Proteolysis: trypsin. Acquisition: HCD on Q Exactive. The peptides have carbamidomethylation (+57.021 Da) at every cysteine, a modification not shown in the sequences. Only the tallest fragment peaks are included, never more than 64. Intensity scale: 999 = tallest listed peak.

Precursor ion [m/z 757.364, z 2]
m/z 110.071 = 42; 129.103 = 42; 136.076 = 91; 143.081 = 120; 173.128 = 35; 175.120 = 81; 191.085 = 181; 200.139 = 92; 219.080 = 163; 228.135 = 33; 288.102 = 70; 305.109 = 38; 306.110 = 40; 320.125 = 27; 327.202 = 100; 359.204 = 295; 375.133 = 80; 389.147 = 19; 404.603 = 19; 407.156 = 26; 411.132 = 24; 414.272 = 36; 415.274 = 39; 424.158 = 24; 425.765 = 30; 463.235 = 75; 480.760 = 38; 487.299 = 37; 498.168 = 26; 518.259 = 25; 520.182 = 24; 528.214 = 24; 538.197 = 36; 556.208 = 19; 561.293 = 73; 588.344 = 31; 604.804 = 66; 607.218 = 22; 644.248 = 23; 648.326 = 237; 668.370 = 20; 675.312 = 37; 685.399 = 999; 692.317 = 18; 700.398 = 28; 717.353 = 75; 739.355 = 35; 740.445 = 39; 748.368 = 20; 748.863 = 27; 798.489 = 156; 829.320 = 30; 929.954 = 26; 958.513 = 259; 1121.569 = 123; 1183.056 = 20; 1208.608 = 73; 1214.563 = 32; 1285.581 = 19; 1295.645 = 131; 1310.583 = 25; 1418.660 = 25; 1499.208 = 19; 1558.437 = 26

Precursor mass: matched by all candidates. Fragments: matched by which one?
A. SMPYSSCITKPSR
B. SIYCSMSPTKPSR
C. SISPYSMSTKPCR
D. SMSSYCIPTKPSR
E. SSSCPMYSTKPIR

D

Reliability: 0.99
Matched peaks:
y1 +R: 175.120
y3 +PS: 359.204
y4 +K: 487.299
y5 +T: 588.344
y6 +P: 685.399
y7 +I: 798.489
y8 +C: 958.513
y9 +Y: 1121.569
y9(2+): 561.293
y10 +S: 1208.608
y10(2+): 604.804
y11 +S: 1295.645
y11(2+): 648.326
b2 +SM: 219.080
b3 +S: 306.110
b5 +SY: 556.208
b7 +CI: 829.320
y6-NH3: 668.370
b3-H2O: 288.102
b4-H2O: 375.133
b5-H2O: 538.197
a2: 191.085
a5: 528.214
int. PTK: 327.202
int. SYC: 411.132
int. SSYC: 498.168
Imm-Y: 136.076